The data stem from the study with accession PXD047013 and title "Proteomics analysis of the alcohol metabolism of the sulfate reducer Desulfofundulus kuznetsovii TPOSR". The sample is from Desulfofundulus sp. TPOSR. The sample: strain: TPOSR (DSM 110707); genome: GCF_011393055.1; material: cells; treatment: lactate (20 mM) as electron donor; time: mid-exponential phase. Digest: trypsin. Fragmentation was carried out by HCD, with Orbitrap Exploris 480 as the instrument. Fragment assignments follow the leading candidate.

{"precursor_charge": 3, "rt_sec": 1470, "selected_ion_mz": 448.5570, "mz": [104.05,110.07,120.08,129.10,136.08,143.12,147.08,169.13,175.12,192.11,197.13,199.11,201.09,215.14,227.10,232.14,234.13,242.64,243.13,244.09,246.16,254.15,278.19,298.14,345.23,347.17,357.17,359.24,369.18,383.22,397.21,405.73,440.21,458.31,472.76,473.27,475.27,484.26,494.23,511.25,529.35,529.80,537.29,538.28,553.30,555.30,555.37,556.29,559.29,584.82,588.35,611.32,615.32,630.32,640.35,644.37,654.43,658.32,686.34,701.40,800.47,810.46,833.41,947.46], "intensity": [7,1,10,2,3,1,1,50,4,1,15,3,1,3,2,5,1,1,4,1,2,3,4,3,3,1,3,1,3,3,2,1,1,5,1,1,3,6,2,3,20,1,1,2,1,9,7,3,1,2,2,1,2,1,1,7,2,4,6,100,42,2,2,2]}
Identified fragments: y1 (175.12) | y2 (246.16) | y3 (383.22) | y3++ (192.11) | y4 (484.26) | y4++ (242.64) | y5 (555.30) | y6 (686.34) | y7 (833.41) | y8 (947.46) | y10++ (559.29) | b2 (227.10) | b3 (298.14) | b4 (397.21) | b5 (511.25) | b6 (658.32) | y4-NH3++ (234.13) | y5-H2O (537.29) | y5-NH3 (538.28) | b5-NH3 (494.23) | a2 (199.11) | a6 (630.32) | imm M (104.05) | imm H (110.07) | imm F (120.08)
Potential peptides:
#1 PEAVNFMATHAR (prob. 0.99)
Calculated mass: 1342.6452 Da; Explained intensity: 21%; Bond coverage: 10 of 11; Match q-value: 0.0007; Cleavage: one end was not made by the enzyme; Stretches of unproven order: P1-E2